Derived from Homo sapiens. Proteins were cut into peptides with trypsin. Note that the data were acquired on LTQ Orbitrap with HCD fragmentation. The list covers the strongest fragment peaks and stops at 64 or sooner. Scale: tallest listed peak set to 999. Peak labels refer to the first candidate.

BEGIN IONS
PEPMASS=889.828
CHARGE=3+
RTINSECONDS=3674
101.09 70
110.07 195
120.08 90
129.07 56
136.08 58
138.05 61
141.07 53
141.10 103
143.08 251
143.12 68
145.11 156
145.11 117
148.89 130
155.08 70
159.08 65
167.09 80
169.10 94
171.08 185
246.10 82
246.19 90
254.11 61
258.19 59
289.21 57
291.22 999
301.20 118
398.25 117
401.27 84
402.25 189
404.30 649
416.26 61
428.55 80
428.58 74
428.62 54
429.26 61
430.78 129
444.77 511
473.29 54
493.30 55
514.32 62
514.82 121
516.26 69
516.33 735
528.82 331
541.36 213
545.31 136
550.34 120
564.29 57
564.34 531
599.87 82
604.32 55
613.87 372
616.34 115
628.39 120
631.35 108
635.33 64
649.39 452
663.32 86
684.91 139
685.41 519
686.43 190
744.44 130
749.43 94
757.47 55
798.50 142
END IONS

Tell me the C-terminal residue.
Residue: lysine (K).

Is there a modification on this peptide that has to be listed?
Yes. On the peptide: an iTRAQ 4-plex tag on the N-terminus, an iTRAQ 4-plex tag on K6 and an iTRAQ 4-plex tag on K22.

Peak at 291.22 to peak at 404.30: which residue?
The gap comes to 113.08. The residue that fits is leucine or isoleucine (L/I), residue mass 113.08.

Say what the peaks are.
291.22 → y1
404.30 → y2
541.36 → y3
628.39 → y4
685.41 → y5
798.50 → y6
258.19 → b1
416.26 → b3
545.31 → b4
616.34 → b5
444.77 → b6++
493.30 → b7++
528.82 → b8++
564.34 → b9++
613.87 → b10++
649.39 → b11++
684.91 → b12++
749.43 → b13++
398.25 → b3-H2O
141.07 → int AS-H2O
141.10 → int PA-CO
143.08 → int AA
159.08 → int AS
169.10 → int PA
473.29 → int EAK(+144.10)
110.07 → imm H
145.11 → cleaved tag

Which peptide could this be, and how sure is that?
(+144.10)-LASEAK(+144.10)PAAVAAENEEIGSHIK(+144.10) (prob. 99%)

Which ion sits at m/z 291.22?
The ion y1 gives the peak at m/z 291.22; it corresponds to the last residue (K), charge 1+.

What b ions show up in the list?
b1, b3, b4, b5, b6, b7, b8, b9, b10, b11, b12 and b13.

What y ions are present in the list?
y1, y2, y3, y4, y5 and y6.